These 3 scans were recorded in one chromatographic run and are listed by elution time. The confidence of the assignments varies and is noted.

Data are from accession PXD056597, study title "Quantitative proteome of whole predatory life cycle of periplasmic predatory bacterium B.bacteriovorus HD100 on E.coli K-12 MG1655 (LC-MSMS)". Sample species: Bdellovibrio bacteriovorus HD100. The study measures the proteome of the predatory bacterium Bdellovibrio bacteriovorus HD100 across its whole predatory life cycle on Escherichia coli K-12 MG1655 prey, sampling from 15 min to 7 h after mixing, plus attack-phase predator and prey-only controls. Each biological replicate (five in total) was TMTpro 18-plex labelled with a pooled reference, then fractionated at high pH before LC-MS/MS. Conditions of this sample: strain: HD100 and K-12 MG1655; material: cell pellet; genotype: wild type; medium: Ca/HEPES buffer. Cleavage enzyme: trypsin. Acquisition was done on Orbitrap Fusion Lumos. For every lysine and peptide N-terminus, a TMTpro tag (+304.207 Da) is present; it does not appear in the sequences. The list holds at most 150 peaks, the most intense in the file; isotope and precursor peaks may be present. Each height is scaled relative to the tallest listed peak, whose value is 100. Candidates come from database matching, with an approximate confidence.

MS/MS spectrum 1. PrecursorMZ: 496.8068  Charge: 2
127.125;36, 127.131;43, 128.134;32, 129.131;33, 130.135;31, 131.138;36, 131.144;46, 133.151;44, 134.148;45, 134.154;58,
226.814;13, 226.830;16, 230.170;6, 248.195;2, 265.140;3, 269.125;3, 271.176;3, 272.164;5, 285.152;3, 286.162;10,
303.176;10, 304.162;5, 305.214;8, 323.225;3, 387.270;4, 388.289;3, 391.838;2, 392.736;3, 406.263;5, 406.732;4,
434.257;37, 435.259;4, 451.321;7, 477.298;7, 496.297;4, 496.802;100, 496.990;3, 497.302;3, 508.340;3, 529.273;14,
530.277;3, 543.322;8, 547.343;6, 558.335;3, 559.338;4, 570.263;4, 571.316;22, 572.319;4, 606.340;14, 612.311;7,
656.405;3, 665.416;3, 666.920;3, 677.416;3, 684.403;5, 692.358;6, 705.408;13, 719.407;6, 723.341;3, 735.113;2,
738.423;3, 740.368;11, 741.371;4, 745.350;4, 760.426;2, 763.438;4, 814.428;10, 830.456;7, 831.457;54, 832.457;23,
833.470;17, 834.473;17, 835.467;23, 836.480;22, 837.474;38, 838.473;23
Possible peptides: no peptide assigned

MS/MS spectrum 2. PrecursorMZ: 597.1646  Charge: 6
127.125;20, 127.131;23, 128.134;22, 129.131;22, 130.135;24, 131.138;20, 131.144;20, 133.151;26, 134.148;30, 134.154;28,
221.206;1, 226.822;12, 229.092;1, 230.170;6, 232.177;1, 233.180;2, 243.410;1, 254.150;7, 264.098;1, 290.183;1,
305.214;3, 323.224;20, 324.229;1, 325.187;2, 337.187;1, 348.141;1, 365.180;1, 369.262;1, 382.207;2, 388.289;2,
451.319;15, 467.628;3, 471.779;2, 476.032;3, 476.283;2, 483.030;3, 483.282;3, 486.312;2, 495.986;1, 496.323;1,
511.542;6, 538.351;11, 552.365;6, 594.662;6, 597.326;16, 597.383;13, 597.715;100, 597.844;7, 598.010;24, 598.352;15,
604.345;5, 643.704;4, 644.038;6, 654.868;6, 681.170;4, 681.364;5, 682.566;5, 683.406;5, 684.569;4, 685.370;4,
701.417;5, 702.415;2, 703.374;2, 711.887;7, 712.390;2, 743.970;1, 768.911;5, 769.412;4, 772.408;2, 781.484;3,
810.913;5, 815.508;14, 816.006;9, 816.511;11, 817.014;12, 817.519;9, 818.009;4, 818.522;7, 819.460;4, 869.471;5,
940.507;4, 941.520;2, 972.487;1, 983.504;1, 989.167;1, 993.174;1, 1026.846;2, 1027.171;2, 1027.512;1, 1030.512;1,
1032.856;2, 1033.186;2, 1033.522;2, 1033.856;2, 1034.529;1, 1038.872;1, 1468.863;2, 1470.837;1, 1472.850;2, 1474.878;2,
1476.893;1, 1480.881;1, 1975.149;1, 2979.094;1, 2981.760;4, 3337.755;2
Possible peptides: no confident match

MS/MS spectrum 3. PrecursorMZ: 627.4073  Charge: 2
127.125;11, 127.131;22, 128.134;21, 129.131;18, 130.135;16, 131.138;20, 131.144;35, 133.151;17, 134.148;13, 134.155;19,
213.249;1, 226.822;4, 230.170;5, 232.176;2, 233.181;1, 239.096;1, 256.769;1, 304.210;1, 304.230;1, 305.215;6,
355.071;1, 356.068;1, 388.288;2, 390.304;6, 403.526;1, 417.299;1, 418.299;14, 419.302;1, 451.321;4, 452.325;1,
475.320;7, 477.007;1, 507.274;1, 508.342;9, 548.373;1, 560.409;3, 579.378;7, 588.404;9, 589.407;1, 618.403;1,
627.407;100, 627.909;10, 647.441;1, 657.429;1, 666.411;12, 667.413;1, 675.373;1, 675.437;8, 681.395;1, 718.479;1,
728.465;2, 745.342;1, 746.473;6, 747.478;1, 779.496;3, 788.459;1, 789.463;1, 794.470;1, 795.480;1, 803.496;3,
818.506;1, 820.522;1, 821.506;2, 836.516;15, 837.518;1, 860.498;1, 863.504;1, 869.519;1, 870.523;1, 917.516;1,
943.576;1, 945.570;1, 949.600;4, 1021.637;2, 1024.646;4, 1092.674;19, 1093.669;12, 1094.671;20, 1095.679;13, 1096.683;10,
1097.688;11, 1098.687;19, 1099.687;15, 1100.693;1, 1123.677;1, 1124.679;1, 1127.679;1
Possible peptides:
- LGLSAGK (95%)
Calculated mass: 1252.8000 Da; Share of listed intensity explained: 72%; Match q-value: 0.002; Residues whose order the peaks leave open: none
Fragment annotation:
627.41 → precursor(2+)
131.14 → reporter ion
127.13 → reporter ion
128.13 → reporter ion
131.14 → reporter ion
134.16 → reporter ion
129.13 → reporter ion
133.15 → reporter ion
130.14 → reporter ion
836.52 → y6
418.30 → b1
134.15 → reporter ion
666.41 → y4
127.13 → reporter ion
627.91 → precursor(2+) isotope
588.40 → b3
508.34 → y2
675.44 → b4
475.32 → b2
579.38 → y3
305.22 → whole tag
746.47 → b5
390.30 → a1
451.32 → y1
560.41 → a3
803.50 → b6
779.50 → y5
728.47 → b5-H2O
837.52 → y6 isotope
618.40 → precursor-H2O(2+)
667.41 → y4 isotope
718.48 → a5
657.43 → b4-H2O
647.44 → a4
589.41 → b3 isotope
747.48 → b5 isotope
419.30 → b1 isotope
818.51 → y6-H2O
452.33 → y1 isotope